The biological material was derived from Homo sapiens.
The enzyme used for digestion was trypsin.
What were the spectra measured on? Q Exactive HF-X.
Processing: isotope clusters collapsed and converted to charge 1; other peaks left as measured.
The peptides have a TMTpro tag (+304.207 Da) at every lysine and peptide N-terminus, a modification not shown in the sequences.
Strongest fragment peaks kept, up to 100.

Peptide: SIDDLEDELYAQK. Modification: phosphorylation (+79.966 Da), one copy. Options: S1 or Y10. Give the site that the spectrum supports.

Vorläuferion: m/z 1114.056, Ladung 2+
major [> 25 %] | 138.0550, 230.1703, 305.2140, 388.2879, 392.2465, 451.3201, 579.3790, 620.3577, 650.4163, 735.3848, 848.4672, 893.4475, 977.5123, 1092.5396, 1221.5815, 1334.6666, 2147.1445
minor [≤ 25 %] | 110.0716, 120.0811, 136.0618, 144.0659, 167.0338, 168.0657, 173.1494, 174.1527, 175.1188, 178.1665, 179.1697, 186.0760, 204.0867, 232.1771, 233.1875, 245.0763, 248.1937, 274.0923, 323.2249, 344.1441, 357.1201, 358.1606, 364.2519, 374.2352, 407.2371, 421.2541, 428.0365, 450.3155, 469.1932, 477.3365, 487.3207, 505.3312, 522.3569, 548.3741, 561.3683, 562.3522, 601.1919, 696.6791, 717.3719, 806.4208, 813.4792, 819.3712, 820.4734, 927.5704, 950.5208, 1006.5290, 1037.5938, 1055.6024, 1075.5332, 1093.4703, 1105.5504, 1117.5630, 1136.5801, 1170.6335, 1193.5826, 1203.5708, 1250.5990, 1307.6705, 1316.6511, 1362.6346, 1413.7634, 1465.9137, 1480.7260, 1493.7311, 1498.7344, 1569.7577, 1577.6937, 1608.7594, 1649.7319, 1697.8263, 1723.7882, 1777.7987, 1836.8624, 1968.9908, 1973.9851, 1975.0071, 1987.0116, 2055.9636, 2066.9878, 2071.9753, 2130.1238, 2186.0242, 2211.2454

Y10 is the site: SIDDLEDELY(+79.97)AQK. Ion evidence (b3 at 620.3577, b4 at 735.3848 and b7 at 1092.5396) fits Y10, not S1.

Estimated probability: 99%
Identified fragments:
y1: 451.32
y2: 579.38
y3: 650.42
y4: 893.45
y5: 1006.53
y7: 1250.60
b1: 392.25
b2: 505.33
b3: 620.36
b4: 735.38
b5: 848.47
b6: 977.51
b7: 1092.54
b8: 1221.58
b9: 1334.67
b10: 1577.69
y2-H2O: 561.37
y2-NH3: 562.35
y6-H2O: 1117.56
b2-H2O: 487.32
b4-H2O: 717.37
b8-H2O: 1203.57
b9-H2O: 1316.65
a1: 364.25
a2: 477.34
a5: 820.47
a8: 1193.58
p-NH3 2+: 1105.55
internal-ED: 245.08
internal-IDD: 344.14
internal-LY(+79.97): 357.12
internal-DLE: 358.16
internal-DELY(+79.97): 601.19
tag ion: 305.21